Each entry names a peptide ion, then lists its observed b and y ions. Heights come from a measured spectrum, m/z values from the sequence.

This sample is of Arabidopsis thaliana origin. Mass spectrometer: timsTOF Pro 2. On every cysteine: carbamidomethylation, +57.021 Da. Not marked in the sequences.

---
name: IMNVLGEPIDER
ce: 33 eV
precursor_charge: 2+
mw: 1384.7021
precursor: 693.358
m_z: [304.162,359.175,458.243,571.327,629.325,757.391,758.368,815.389,928.473,1027.542,1141.585]
relInt: [403,999,439,263,427,148,30,799,203,27,191]
ann: ["y2","b3","b4","b5","y5","b7","y6","y7","y8","y9","y10"]

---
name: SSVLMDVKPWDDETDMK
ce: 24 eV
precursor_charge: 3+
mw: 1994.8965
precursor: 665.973
m_z: [387.224,518.264,568.732,629.810,632.779,682.314,732.360,739.827,805.347,861.889,911.424,1136.456]
relInt: [207,898,303,658,932,744,283,533,999,591,303,207]
ann: ["b4","b5","y9++","b11++","y10++","y11++","b7","y12++","y13++","y14++","y15++","y9"]

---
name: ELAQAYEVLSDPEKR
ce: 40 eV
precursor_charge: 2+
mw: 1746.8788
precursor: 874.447
m_z: [442.230,529.309,731.368,844.452,904.441,943.521,1072.563,1235.627,1306.664]
relInt: [397,999,116,475,386,116,320,254,458]
ann: ["b4","y4","y6","y7","b8","y8","y9","y10","y11"]

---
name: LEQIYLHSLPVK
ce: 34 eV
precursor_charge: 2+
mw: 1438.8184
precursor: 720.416
m_z: [243.134,343.234,456.318,543.350,897.483,956.556,1069.641,1097.599,1197.699]
relInt: [999,592,891,430,154,669,77,522,577]
ann: ["b2","y3","y4","y5","b7","y8","y9","b9","y10"]